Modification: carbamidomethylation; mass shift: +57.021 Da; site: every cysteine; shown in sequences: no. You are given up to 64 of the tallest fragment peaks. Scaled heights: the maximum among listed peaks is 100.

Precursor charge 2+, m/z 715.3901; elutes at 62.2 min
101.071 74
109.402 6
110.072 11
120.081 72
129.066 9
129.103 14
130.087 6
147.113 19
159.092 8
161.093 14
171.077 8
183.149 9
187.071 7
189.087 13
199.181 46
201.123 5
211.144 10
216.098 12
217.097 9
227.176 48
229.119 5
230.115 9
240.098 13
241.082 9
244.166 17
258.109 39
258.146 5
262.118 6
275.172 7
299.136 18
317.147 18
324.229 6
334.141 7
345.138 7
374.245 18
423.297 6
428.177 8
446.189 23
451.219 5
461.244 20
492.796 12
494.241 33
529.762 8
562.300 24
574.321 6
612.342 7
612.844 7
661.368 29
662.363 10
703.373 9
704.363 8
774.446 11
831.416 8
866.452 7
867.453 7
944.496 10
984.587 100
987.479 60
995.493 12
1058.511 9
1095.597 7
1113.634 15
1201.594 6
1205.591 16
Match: TSQEPLIVTWQK
How sure: firm
Competing matches: none
Formula: C65H104N16O20; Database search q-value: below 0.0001; Organism: Mus musculus; Precursor neutral mass: 1428.766 Da
Fragment assignments:
Q immonium 101.07
y1-H2O 129.10
y1-NH3 130.09
y1 147.11
W immonium 159.09
a2 161.09
b2-H2O 171.08
b2 189.09
y2-NH3 258.15
y2 275.17
b3-H2O 299.14
b3 317.15
int PLI 324.23
int SQE 345.14
int PLIV 423.30
b4-H2O 428.18
b4 446.19
y3 461.24
y8++ 492.80
y4 562.30
y10-H2O++ 612.34
y10-NH3++ 612.84
y5 661.37
y6 774.45
y8 984.59
y9 1113.63

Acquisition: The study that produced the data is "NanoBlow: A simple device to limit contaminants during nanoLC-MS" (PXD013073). The analysed material came from Mus musculus. Peptides were generated by digestion with trypsin. For these measurements the instrument was Q Exactive and fragmentation was done by HCD.